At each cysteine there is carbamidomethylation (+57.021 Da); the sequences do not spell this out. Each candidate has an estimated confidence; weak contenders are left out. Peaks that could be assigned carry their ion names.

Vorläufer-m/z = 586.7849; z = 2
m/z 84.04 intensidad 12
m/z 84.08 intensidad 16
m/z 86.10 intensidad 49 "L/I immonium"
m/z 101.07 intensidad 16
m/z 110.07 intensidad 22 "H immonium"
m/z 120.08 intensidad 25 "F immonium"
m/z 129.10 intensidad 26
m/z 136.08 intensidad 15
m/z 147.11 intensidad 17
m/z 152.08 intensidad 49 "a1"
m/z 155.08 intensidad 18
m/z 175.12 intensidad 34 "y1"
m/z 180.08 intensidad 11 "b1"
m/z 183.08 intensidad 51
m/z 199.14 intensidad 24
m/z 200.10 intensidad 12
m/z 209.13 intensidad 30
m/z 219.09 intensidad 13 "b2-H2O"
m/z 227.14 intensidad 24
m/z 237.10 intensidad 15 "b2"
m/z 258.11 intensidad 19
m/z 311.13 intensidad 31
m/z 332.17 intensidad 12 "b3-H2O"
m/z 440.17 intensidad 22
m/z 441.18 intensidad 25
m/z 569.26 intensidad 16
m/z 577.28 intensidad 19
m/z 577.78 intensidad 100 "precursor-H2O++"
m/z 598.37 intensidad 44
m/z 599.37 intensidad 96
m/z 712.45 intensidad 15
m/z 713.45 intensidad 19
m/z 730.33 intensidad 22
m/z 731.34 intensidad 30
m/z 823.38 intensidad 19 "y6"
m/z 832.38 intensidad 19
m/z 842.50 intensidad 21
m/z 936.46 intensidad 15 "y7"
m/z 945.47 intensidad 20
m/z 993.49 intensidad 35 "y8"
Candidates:
1. [Acetyl]-HGINCFINR | 80%
Neutral mass: 1171.555 Da

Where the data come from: Species of origin: Mus musculus. enzyme=trypsin. Precursors were fragmented using HCD.